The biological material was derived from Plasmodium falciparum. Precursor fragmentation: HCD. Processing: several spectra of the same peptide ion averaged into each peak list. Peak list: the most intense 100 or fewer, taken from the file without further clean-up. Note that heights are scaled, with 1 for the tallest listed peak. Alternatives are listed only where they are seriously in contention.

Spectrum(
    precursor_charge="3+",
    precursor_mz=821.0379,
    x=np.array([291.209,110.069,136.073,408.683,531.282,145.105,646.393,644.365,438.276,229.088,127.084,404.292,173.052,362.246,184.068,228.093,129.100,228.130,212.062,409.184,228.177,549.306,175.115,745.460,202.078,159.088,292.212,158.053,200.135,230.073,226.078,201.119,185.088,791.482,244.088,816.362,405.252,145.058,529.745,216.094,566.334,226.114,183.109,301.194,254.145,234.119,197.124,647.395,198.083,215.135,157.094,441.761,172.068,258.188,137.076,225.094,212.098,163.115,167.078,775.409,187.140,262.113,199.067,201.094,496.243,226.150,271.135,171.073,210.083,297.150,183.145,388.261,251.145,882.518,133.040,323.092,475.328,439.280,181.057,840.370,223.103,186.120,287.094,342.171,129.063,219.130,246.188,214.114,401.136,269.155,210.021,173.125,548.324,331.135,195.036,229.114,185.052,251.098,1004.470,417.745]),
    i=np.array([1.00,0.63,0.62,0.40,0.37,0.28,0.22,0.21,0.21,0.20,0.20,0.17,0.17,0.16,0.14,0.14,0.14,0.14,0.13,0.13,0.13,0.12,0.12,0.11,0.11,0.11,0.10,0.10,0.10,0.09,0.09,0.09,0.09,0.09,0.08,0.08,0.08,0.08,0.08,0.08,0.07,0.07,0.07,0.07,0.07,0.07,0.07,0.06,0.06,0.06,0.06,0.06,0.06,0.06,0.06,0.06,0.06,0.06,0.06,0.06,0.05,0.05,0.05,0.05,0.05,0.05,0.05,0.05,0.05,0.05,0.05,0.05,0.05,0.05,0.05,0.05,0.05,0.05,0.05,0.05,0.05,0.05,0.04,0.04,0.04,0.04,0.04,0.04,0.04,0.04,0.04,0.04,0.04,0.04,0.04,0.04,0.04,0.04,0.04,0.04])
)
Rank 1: [iTRAQ4plex]-DRNGNDIEIDYGDMINC[Carbamidomethyl]FR
Assignment confidence: 60%
Matched peaks:
133.040,C(cam) immonium
136.073,Y immonium
137.076,Y immonium M+1
145.105,tag ion
175.115,y1
408.683,b6^2+
409.184,b6^2+ M+1
529.745,b8^2+
816.362,b6
840.370,y6